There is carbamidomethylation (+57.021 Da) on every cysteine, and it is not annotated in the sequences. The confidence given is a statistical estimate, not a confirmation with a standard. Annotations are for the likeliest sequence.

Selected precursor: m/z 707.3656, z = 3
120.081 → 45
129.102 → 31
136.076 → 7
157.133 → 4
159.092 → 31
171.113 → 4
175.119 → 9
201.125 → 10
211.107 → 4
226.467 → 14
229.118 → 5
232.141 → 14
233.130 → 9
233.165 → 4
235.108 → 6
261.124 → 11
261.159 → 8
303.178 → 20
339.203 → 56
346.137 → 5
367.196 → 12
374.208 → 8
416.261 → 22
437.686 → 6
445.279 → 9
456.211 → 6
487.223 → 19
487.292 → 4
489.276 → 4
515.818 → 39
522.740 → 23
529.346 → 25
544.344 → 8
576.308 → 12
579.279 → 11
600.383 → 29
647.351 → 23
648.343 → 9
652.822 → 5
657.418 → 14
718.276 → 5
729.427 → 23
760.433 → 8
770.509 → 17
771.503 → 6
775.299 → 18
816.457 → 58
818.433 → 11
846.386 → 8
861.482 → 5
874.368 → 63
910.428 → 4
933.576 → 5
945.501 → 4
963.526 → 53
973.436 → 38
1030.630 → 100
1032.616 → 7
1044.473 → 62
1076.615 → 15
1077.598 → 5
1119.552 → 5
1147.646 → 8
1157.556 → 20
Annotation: y1 +R (175.119), y2 +G (232.141), y3 +A (303.178), y4 +L (416.261), y5 +L (529.346), y6 +A (600.383), y7 +E (729.427), y8 +S (816.457), y9 +F (963.526), y10 +I (1076.615), y11 +A (1147.646), b7 (718.276), b8 +G (775.299), b9 +V (874.368), b9++ (437.686), b10 +V (973.436), b10++ (487.223), b11 +A (1044.473), b11++ (522.740), b12 +I (1157.556), b12++ (579.279), b13++ +F (652.822), internal VA (171.113), internal IF-CO (233.165), internal FS (235.108), internal IF (261.159), imm F (120.081)
First choice: (-17.03)-QDPHGEAGVVAIFSEALLAGR
Chance of being right: 0.99
Error: +2.4 ppm; Explained intensity: 54%; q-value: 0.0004

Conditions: Sample details: organism: Mycobacterium smegmatis; material: cell lysate immunoprecipitate; treatment: anti-FLAG pull-down; time: 12 h growth. Proteolysis: trypsin. Instrument: orbitrap (fragmentation by HCD).